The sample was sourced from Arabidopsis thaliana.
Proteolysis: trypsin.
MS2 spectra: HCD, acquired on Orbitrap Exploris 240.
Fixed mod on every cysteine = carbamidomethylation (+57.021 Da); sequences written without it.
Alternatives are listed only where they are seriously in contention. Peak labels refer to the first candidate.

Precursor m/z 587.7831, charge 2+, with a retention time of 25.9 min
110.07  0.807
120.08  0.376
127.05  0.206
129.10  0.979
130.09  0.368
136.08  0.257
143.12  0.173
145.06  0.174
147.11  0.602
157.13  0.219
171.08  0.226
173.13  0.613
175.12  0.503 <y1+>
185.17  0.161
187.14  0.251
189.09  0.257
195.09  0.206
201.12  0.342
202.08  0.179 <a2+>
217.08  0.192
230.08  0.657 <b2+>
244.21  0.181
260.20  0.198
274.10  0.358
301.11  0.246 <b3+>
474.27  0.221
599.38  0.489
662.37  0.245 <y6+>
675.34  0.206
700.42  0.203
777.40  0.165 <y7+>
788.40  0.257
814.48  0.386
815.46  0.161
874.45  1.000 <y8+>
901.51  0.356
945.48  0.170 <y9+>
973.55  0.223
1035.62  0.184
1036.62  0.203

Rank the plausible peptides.
NDAPDTAIAMR 99%

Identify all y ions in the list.
y1, y6, y7, y8 and y9.